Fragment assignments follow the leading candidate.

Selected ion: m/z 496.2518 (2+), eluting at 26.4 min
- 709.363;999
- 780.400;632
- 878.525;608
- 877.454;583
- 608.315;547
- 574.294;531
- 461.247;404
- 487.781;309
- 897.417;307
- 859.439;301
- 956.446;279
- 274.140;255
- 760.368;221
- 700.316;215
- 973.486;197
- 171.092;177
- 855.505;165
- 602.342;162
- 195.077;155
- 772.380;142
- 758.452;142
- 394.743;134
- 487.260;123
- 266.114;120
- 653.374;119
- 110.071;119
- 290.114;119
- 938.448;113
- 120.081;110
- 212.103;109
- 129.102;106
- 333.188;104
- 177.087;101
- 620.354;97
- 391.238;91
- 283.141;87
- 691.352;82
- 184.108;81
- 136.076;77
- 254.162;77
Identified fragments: y2 +SA = 177.087 | y3 +R = 333.188 | y4 +Q = 461.247 | y5 +F = 608.315 | y6 +T = 709.363 | y7 +A = 780.400 | y8 +P = 877.454 | b2 +NP = 212.103 | b3 +A = 283.141 | y6-H2O = 691.352 | y8-H2O = 859.439 | b2-NH3 = 195.077 | b3-NH3 = 266.114 | a2 = 184.108 | immonium F = 120.081
Suggested sequence: NPATFQRSA (99%)
Modifications: none
Molecular formula: C42H66N14O14
Mass error: +0.8 ppm
Explained intensity: 47%
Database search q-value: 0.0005
Source protein: Decreased expression in renal and prostate cancer protein (DERPC, P0CG12)
Location: 381-389
Taxon: Homo sapiens
Observed mass: 990.489 Da
Order not fixed by the main ion series: S8-A9

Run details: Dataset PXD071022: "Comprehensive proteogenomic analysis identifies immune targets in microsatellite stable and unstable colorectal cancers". organism=Homo sapiens. Sample details: material: primary tumor tissue (colon); clinical group: colorectal adenocarcinoma; extract: HLA class I peptides (W6/32 immunoprecipitation). These peptides were analyzed without prior protease digestion. MS used: Orbitrap Ascend.